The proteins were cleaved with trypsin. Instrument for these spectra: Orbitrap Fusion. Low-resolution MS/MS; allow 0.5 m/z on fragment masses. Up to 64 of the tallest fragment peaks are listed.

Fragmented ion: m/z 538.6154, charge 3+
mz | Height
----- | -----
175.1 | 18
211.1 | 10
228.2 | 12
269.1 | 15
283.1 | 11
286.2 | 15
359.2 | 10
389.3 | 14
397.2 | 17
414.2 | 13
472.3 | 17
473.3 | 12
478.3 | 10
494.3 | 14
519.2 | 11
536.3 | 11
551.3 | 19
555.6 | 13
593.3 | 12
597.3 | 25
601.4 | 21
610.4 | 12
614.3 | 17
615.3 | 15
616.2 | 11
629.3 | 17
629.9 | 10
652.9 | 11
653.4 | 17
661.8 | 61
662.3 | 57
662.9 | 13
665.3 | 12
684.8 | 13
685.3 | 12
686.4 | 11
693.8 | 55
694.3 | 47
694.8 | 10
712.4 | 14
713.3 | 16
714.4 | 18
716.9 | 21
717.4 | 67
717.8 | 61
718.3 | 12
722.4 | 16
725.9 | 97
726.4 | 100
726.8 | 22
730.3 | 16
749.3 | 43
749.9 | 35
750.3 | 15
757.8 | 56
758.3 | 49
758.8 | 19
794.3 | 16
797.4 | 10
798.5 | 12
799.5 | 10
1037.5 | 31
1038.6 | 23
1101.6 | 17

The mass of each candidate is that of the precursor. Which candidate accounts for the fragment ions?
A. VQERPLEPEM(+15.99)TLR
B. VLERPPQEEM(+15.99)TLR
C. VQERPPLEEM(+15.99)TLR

The answer is C. The b and y ions that match come to 12 for A, 8 for B and 14 for C.

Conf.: very strong
Peaks accounted for: {"175.1": "y(1)+", "211.1": "b(2)-NH3+", "228.2": "b(2)+", "389.3": "y(3)+", "519.2": "y(4)-NH3+", "536.3": "y(4)+", "551.3": "y(9)++", "593.3": "b(5)-NH3+", "610.4": "b(5)+", "629.3": "y(10)++", "665.3": "y(5)+", "693.8": "y(11)++", "757.8": "y(12)++", "794.3": "y(6)+", "1101.6": "y(9)+"}